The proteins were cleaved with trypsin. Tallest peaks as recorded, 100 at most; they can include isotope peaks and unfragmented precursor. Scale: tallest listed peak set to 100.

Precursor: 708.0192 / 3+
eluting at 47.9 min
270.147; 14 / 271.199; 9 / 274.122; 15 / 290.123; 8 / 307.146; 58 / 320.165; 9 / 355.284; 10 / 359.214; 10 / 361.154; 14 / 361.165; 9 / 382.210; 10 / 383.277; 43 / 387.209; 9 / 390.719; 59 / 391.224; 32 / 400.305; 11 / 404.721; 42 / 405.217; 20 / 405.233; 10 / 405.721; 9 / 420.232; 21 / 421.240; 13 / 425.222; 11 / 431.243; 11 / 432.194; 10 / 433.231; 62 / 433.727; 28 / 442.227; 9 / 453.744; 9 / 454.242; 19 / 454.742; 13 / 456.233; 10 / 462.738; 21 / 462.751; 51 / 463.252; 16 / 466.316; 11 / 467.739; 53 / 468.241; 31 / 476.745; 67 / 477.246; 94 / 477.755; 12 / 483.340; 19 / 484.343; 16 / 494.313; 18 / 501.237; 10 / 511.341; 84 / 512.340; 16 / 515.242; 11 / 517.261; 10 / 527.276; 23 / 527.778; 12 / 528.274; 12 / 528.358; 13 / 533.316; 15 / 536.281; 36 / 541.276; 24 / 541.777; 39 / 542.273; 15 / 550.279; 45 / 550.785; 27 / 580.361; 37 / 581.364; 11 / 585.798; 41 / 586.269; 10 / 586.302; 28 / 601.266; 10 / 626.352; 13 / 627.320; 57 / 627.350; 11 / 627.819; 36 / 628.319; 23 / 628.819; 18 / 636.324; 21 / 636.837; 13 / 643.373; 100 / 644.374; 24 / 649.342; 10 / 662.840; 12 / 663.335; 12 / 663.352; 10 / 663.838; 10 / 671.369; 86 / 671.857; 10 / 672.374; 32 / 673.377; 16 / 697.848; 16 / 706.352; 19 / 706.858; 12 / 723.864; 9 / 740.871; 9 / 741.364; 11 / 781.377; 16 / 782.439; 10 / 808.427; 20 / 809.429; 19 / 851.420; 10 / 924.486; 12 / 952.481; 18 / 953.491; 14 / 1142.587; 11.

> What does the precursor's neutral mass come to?
2121.036 Da; that is (m/z − 1.00728) times 3.

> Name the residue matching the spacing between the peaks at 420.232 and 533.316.
The residue matching the gap of 113.084 is leucine or isoleucine (L/I), residue mass 113.084.

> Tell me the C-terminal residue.
Residue: lysine (K).

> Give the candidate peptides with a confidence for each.
1) RIIQC[+57.0215]HGSFATASC[+57.0215]LIC[+57.0215]K	0.99

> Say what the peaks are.
274.122 = int. C[+57.0215]L; 290.123 = y(2)-NH3; 307.146 = y(2); 320.165 = int. FAT; 355.284 = a(3); 361.154 = int. SC[+57.0215]L; 383.277 = b(3); 387.209 = int. C[+57.0215]LI; 404.721 = b(6)²⁺; 420.232 = y(3); 432.194 = int. ASC[+57.0215]L; 433.231 = b(7)²⁺; 467.739 = b(8)-H2O²⁺; 468.241 = b(8)-H2O²⁺ isotope; 476.745 = b(8)²⁺; 483.340 = a(4); 494.313 = b(4)-NH3; 511.341 = b(4); 512.340 = b(4) isotope; 533.316 = y(4); 541.276 = b(9)-H2O²⁺; 541.777 = b(9)-NH3²⁺; 542.273 = b(9)-NH3²⁺ isotope; 550.279 = b(9)²⁺; 550.785 = b(9)²⁺ isotope; 585.798 = b(10)²⁺; 586.302 = b(10)²⁺ isotope; 627.320 = b(11)-H2O²⁺; 627.819 = b(11)-H2O²⁺ isotope; 628.319 = b(11)-H2O²⁺ 2nd isotope; 628.819 = b(11)-H2O²⁺ 3rd isotope; 636.324 = b(11)²⁺; 643.373 = a(5); 644.374 = a(5) isotope; 662.840 = b(12)-H2O²⁺; 671.369 = b(5); 672.374 = b(5) isotope; 673.377 = b(5) 2nd isotope; 706.352 = b(13)-H2O²⁺; 706.858 = b(13)-H2O²⁺ isotope; 808.427 = b(6); 809.429 = b(6) isotope; 851.420 = y(7); 924.486 = a(8); 952.481 = b(8); 953.491 = b(8) isotope

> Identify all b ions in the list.
b3, b4, b5, b6, b7, b8, b9, b10 and b11.

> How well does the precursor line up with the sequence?
Calculation gives m/z 708.0167, hence an error of +3.6 ppm.

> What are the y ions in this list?
y2, y3, y4 and y7.

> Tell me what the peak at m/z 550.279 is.
Peak at m/z 550.279, assigned b(9)²⁺: the first 9 residues (RIIQCHGSF), charge 2+.